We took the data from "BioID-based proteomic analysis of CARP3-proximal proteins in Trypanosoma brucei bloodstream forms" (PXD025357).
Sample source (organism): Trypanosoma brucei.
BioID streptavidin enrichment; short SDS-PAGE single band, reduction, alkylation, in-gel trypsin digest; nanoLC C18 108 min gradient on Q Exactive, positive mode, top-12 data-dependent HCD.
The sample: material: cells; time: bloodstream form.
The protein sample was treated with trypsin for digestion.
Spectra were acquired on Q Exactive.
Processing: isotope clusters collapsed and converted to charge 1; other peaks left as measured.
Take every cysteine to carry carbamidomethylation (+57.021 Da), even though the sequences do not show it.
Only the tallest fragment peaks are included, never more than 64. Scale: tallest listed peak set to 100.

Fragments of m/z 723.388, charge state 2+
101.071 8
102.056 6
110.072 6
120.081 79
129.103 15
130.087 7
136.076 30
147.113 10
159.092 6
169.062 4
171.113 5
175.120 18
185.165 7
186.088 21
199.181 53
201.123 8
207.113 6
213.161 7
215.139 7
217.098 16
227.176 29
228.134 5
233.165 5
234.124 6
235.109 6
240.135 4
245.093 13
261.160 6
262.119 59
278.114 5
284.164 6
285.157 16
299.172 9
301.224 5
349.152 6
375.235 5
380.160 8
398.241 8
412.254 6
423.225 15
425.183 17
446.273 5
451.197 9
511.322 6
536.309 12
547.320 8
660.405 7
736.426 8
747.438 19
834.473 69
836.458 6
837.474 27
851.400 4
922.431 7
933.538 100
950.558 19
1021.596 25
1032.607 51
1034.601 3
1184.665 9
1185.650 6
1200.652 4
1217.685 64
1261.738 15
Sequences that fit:
* FNYALTSILFEK - near certain, 99%
Theoretical neutral mass: 1444.7602 Da
Bonds covered: 8 of 11
From protein: Paraflagellar rod component (Tb10.6k15.0810, Q38A18)
Protein positions: 573-584
Protein's organism: Trypanosoma brucei
What each peak is: y8-NH3 at 933.538; Imm-F at 120.081; b2 at 262.119; IL-CO internal at 199.181; Imm-Y at 136.076; IL internal at 227.176; y7 at 837.474; y9 at 1021.596; y8 at 950.558; b3 at 425.183; y1-H2O at 129.103; y3 at 423.225; b2-NH3 at 245.093; y4 at 536.309; y1 at 147.113; y10 at 1184.665; y6 at 736.426; SI internal at 201.123; LT internal at 215.139; y1-NH3 at 130.087; NYA internal at 349.152; LF internal at 261.160; a2 at 234.124; YA internal at 235.109; Imm-E at 102.056; YA-CO internal at 207.113; NY internal at 278.114; LF-CO internal at 233.165